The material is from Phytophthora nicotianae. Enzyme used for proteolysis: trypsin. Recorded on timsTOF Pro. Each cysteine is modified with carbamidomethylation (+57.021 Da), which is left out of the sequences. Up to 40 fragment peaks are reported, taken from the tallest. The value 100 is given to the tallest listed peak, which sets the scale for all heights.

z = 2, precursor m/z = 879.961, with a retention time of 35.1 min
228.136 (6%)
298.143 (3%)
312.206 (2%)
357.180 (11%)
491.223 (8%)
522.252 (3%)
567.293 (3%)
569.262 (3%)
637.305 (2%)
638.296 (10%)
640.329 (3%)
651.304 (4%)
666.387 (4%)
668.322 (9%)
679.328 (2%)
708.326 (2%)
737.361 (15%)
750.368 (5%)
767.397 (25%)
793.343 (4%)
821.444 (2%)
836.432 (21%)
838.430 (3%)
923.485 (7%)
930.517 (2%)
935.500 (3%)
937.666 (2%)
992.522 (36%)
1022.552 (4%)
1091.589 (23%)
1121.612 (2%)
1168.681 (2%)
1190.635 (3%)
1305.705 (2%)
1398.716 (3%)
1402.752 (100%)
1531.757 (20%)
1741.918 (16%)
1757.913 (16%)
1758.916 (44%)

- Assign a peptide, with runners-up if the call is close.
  {"NLEPDVVGVVVFSNDR": 0.99}

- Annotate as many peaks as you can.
  228.136 → b(2)
357.180 → b(3)
491.223 → y(4)
569.262 → b(5)
638.296 → y(5)
640.329 → a(6)
651.304 → b(6)-17
668.322 → b(6)
737.361 → y(6)
750.368 → b(7)-17
767.397 → b(7)
836.432 → y(7)
923.485 → b(9)
935.500 → y(8)
992.522 → y(9)
1022.552 → b(10)
1091.589 → y(10)
1121.612 → b(11)
1190.635 → y(11)
1305.705 → y(12)
1402.752 → y(13)
1531.757 → y(14)
1758.916 → precursor

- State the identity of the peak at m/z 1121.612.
  Ion b(11) is the peak at m/z 1121.612: the first 11 residues (NLEPDVVGVVV), charge 1+.